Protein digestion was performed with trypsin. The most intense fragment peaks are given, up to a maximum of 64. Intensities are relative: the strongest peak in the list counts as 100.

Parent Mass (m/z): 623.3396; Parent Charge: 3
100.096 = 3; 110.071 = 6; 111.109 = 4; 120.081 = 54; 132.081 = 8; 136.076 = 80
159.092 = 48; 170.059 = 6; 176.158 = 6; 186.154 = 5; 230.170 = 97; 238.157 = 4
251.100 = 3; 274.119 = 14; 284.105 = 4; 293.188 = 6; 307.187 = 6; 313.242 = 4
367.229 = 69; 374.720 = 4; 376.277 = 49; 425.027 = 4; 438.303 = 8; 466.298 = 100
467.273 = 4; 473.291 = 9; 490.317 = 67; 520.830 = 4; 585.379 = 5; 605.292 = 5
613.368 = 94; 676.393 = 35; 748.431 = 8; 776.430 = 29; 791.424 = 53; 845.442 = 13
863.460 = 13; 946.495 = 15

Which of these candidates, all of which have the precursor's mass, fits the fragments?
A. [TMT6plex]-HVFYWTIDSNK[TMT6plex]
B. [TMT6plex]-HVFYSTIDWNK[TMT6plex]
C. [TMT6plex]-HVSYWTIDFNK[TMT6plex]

(B)
Counting the matched b and y ions gives 7 for A, 10 for B and 4 for C.

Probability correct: 99%
Explained peaks: 466.298 = b2 | 230.170 = cleaved tag | 613.368 = b3 | 136.076 = immonium Y | 367.229 = b1 | 490.317 = y2 | 120.081 = immonium F | 791.424 = y4 | 376.277 = y1 | 159.092 = immonium W | 676.393 = y3 | 776.430 = b4 | 946.495 = b6-H2O | 863.460 = b5 | 845.442 = b5-H2O | 473.291 = y2-NH3 | 748.431 = a4 | 438.303 = a2 | 110.071 = immonium H | 307.187 = b3++ | 251.100 = YS internal